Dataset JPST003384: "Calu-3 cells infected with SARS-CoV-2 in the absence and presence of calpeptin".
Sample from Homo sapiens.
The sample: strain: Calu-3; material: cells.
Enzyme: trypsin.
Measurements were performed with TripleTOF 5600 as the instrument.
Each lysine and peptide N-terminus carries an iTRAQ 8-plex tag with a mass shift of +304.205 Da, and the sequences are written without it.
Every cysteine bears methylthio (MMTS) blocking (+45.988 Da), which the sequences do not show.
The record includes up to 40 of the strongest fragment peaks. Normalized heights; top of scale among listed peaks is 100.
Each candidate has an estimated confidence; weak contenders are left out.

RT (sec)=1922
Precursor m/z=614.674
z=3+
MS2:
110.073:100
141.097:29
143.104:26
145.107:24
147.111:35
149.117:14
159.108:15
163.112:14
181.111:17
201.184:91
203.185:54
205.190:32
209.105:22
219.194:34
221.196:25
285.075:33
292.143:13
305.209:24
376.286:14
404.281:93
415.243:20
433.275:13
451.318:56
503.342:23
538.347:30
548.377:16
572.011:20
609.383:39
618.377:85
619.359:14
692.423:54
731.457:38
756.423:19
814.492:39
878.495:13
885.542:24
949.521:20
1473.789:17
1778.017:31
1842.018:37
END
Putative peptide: VVDLM[Oxidation]AHM[Oxidation]ASK
Estimated confidence: high
Elemental formula: C65[13C]14H136N20[15N]2O23S2
Bonds covered: 10 of 10
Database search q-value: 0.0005
Protein's organism: Homo sapiens
Neutral mass: 1841.000 Da
Residues whose order the peaks leave open: none
What each peak is:
  110.073 imm. H
  209.105 internal-AH
  305.209 whole tag
  376.286 a1
  404.281 b1
  451.318 y1
  503.342 b2
  538.347 y2
  609.383 y3
  618.377 b3
  692.423 y4-CH4SO
  731.457 b4
  756.423 y4
  814.492 b5-CH4SO
  878.495 b5
  949.521 b6